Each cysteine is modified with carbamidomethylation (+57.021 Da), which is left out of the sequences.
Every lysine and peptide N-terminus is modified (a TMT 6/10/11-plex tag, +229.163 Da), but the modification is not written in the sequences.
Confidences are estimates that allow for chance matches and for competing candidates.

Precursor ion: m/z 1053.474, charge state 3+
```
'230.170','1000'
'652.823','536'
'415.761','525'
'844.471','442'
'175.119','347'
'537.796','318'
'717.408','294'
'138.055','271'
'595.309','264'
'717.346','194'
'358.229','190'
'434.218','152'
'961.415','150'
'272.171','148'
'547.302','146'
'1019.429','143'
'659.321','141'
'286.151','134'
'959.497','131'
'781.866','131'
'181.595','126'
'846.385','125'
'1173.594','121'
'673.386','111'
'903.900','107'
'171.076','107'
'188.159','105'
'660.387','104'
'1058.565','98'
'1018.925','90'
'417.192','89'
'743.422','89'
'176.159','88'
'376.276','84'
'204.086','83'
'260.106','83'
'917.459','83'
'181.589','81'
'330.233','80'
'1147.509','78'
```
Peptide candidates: {"QKDEDDDEEEDDDVDTM(ox)LIMQR": 0.99}
Modified residues: oxidation on M17
Theoretical neutral mass: 3157.3957 Da
Share of listed intensity explained: 76%
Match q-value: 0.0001
Residues whose order the peaks leave open: K2-D3, E4-D5, V14-M17, M20-Q21
Identified fragments:
```
'230.170','1000' cleaved tag
'652.823','536' b7^2
'415.761','525' b3^2
'844.471','442' y7-CH4SO
'175.119','347' y1
'537.796','318' b5^2
'717.408','294' unknown
'138.055','271' unknown
'595.309','264' b6^2
'717.346','194' b8^2
'358.229','190' b1
'434.218','152' y3
'961.415','150' b12^2
'272.171','148' unknown
'547.302','146' y4
'1019.429','143' b13^2 iso1
'659.321','141' unknown
'286.151','134' y2-NH3
'959.497','131' y8-CH4SO
'781.866','131' b9^2
'181.595','126' unknown
'846.385','125' b10^2
'1173.594','121' y10-CH4SO
'673.386','111' unknown
'903.900','107' b11^2
'171.076','107' unknown
'188.159','105' unknown
'660.387','104' y5
'1058.565','98' y9-CH4SO
'1018.925','90' b13^2
'417.192','89' y3-NH3
'743.422','89' y6-CH4SO
'176.159','88' unknown
'376.276','84' unknown
'204.086','83' unknown
'260.106','83' int MQ
'917.459','83' unknown
'181.589','81' unknown
'330.233','80' a1
'1147.509','78' unknown
```

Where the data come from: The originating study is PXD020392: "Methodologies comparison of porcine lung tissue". Sample from Sus scrofa domesticus. Sample details: material: lung tissue; tmt mix: control and hydrogen sulfide inhalation lung samples; fraction: fraction 4. The digesting enzyme was trypsin. Instrument: Orbitrap Fusion Lumos; fragmentation: HCD.